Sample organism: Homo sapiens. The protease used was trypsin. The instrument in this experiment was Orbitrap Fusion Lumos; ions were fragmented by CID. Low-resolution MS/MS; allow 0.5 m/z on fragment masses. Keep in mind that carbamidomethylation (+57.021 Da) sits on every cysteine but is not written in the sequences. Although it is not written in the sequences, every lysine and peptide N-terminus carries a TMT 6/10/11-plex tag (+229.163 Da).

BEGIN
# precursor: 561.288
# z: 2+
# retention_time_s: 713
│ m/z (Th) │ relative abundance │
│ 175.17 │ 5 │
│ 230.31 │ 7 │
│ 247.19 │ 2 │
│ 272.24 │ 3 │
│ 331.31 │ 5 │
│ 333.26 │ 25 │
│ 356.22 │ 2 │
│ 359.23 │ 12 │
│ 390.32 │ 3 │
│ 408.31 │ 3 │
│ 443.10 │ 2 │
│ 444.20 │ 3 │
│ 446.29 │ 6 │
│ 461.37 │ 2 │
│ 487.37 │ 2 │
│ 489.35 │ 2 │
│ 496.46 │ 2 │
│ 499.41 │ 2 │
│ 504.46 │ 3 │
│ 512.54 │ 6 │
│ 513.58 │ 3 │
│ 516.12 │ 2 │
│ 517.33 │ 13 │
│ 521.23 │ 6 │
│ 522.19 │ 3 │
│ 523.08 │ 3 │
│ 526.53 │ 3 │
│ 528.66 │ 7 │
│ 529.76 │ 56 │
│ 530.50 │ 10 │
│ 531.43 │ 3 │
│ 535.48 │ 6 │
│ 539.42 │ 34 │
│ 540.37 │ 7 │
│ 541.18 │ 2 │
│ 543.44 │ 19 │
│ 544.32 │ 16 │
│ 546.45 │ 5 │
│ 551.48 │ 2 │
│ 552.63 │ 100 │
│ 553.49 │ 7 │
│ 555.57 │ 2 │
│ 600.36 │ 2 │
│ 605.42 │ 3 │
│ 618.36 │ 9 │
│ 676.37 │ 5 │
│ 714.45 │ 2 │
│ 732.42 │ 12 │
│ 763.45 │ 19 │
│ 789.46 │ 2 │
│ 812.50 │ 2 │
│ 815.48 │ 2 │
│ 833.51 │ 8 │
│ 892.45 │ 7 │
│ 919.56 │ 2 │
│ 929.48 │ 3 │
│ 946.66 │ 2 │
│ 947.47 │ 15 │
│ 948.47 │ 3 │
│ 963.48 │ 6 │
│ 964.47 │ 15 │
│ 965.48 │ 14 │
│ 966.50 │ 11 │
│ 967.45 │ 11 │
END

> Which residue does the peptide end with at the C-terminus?
R (arginine).

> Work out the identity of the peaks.
y1 (175.17) | y2-17 (272.24) | a1 (331.31) | b1 (359.23) | y3 (390.32) | b2 (446.29) | a3 (489.35) | b3-18 (499.41) | b3 (517.33) | prec-18^2 (552.63) | b4-18 (600.36) | y5 (605.42) | b4 (618.36) | y6 (676.37) | b5-18 (714.45) | b5 (732.42) | y7 (763.45) | b6-18 (815.48) | b6 (833.51) | b7-18 (929.48) | b7 (947.47) | b7 iso1 (948.47)

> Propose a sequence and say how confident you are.
ESATNTNR - almost certain

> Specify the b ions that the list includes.
b1, b2, b3, b4, b5, b6 and b7.

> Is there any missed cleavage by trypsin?
No.